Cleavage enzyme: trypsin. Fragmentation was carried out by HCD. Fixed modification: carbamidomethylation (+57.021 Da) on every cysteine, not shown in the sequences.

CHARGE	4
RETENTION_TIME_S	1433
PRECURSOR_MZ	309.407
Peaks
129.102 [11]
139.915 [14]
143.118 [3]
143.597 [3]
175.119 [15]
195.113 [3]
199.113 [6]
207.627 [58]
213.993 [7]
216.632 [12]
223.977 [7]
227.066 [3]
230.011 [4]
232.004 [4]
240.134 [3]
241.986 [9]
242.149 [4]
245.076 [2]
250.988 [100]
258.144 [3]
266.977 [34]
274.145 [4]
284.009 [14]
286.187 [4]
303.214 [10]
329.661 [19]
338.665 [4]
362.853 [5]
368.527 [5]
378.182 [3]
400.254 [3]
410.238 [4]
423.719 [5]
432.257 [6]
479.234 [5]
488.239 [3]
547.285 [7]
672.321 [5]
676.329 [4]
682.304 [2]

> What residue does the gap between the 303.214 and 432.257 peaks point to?
Subtraction gives 129.043, which matches the residue mass of glutamate (E) (129.043).

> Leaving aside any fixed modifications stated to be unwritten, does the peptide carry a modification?
No modification to report.

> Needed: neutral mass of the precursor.
1233.599 Da = 4 × (m/z − 1.00728).

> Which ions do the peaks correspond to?
y1 +R (175.119), y2 +K (303.214), y3 +E (432.257), y3(2+) (216.632), y4 +D (547.285), y4(2+) (274.145), y5 +E (676.329), y5(2+) (338.665), y7(2+) +GL (423.719), y8(2+) +E (488.239), y9(3+) +K (368.527), y2-NH3 (286.187), y2-NH3(2+) (143.597), y3-H2O(2+) (207.627), y5-H2O(2+) (329.661), y8-H2O(2+) (479.234)

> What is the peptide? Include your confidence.
1. MKEGLEDEKR (0.99)

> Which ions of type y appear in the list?
y1, y2, y3, y4, y5, y7, y8 and y9.

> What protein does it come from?
Epidermal growth factor-like protein 6 (EGFL6, Q8IUX8), residues 339 to 348.